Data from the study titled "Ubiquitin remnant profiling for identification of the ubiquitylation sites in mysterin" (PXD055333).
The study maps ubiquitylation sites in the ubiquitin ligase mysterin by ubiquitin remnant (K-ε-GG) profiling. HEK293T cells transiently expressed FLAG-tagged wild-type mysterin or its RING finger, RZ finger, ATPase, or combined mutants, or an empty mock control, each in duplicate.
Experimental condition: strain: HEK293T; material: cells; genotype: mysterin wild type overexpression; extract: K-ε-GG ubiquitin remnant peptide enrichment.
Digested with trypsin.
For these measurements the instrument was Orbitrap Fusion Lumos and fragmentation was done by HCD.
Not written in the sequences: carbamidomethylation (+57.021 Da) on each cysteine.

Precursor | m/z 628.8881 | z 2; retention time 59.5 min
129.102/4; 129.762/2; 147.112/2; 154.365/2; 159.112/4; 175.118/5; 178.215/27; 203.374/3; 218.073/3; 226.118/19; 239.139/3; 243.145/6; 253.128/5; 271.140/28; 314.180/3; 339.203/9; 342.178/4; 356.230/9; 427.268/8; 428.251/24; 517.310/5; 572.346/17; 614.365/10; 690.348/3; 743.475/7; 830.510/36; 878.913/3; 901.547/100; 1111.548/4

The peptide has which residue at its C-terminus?
Arginine, i.e. R.

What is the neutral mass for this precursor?
It comes to 1255.762 Da, via (m/z − 1.00728) × 2.

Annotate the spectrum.
y1 at 175.118, internal K(gg)A at 314.180, b2-NH3 at 339.203, b2 at 356.230, b3 at 427.268, y4 at 517.310, y9++ at 572.346, y6 at 743.475, y7 at 830.510, y8 at 901.547

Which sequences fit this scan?
LK(gg)ASLLQLTR, 0.99

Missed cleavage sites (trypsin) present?
No missed cleavages.

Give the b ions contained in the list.
b2 and b3.

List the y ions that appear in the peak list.
y1, y4, y6, y7, y8 and y9.